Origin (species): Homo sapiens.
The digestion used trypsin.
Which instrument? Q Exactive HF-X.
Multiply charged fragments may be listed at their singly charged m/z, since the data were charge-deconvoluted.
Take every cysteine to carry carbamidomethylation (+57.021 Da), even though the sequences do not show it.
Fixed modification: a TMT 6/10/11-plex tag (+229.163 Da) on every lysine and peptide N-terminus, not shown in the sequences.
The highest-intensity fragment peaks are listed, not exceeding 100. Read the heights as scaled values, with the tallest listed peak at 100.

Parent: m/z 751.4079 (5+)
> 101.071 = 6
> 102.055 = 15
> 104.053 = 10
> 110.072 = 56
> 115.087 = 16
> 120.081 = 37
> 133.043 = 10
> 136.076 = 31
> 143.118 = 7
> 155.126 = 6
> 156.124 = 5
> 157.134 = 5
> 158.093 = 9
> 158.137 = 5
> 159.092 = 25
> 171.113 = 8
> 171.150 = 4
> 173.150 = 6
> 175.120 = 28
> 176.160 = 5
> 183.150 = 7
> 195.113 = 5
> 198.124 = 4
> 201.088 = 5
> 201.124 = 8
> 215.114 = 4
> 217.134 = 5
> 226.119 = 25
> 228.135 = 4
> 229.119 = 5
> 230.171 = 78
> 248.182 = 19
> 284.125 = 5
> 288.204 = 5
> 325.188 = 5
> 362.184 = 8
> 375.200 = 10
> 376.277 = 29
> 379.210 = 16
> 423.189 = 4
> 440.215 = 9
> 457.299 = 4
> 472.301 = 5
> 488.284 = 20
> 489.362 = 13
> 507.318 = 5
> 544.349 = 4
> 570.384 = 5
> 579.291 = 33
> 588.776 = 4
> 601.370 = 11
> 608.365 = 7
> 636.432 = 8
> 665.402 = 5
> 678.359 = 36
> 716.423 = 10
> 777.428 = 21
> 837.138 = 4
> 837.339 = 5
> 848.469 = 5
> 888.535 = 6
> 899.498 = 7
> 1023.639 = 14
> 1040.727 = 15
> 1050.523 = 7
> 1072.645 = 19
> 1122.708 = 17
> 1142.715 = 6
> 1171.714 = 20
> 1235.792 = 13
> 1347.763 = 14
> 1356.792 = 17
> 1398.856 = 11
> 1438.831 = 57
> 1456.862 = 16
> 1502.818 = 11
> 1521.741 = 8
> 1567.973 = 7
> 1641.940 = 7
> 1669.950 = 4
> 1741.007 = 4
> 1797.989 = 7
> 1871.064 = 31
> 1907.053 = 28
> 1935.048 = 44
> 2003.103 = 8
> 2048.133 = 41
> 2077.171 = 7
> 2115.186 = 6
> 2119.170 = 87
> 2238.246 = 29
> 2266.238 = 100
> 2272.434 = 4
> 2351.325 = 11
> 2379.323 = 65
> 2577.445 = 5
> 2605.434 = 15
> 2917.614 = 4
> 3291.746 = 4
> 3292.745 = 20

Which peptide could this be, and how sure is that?
MLLELSEEHKEHLAFLPQVDSAVVAEFGR - secure

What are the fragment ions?
175.12 (y1 +R), 379.21 (y3 +FG), 579.29 (y5 +AE), 678.36 (y6 +V), 777.43 (y7 +V), 848.47 (y8 +A), 1050.52 (y10 +DS), 716.42 (b4), 1797.99 (b11), 899.50 (b11(2+)), 1935.05 (b12 +H), 2048.13 (b13 +L), 2119.17 (b14 +A), 2266.24 (b15 +F), 2379.32 (b16 +L), 158.09 (y1-NH3), 215.11 (y2-NH3), 362.18 (y3-NH3), 1907.05 (a12), 2238.25 (a15), 2351.33 (a16), 143.12 (internal AV-CO), 171.11 (internal AV), 198.12 (internal PQ-CO), 201.09 (internal AE), 201.12 (internal LS), 226.12 (internal PQ), 228.14 (internal QV), 325.19 (internal PQV), 440.22 (internal PQVD), 101.07 (imm. Q), 102.06 (imm. E), 104.05 (imm. M), 110.07 (imm. H), 120.08 (imm. F), 230.17 (intact tag)

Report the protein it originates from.
COMM domain-containing protein 2 (COMMD2, Q86X83), residues 1 to 29.